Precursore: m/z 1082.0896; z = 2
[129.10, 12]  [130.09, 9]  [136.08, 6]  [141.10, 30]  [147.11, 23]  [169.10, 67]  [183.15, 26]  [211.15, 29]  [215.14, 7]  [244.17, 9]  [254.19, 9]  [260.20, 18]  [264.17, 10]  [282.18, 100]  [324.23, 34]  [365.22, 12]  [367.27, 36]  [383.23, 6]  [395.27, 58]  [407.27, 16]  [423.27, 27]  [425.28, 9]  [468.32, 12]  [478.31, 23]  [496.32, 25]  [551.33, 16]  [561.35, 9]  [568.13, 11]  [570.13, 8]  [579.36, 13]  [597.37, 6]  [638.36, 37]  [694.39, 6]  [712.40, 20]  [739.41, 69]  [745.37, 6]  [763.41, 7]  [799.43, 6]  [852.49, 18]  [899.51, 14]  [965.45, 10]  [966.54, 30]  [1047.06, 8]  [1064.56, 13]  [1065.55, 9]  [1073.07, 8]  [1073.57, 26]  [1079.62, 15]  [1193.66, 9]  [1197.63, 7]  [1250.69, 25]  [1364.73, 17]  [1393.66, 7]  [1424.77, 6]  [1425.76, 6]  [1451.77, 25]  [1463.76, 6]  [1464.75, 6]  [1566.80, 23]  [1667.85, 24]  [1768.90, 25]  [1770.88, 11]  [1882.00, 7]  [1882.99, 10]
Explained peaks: 147.11 (y1), 260.20 (y2), 423.27 (y3), 551.33 (y4), 638.36 (y5), 739.41 (y6), 852.49 (y7), 966.54 (y8), 1079.62 (y9), 1193.66 (y10), 1250.69 (y11), 1364.73 (y12), 1451.77 (y13), 1566.80 (y14), 1667.85 (y15), 1768.90 (y16), 169.10 (b2), 282.18 (b3), 395.27 (b4), 496.32 (b5), 597.37 (b6), 712.40 (b7), 799.43 (b8), 1197.63 (b12), 129.10 (y1-H2O), 130.09 (y1-NH3), 264.17 (b3-H2O), 478.31 (b5-H2O), 579.36 (b6-H2O), 694.39 (b7-H2O), 141.10 (a2), 254.19 (a3), 367.27 (a4), 468.32 (a5), 1073.07 (parent-H2O 2+), 1073.57 (parent-NH3 2+), 183.15 (internal PI-CO), 211.15 (internal PI), 215.14 (internal LT), 324.23 (internal PIL), 425.28 (internal PILT), 136.08 (Imm-Y)
Ranking:
1) APILTTDSNGNLNITSQYIK | 90%
Mods: none | Theoretical neutral mass: 2162.1219 Da | Precursor error: +19.7 ppm | Backbone bonds with an ion: 18 of 19 | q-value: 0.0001 | Protein: dextransucrase (KIJ07_01180, A0ABS7V231) | Position in protein: 819-838 | Observed mass: 2162.165 Da | Stretches of unproven order: A1-P2

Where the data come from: Experimental condition: material: bacterial cells; medium: meat simulation medium; time: exponential growth phase. For digestion, trypsin was used. The peptide ions were fragmented by HCD; the mass spectrometer was Q Exactive HF-X.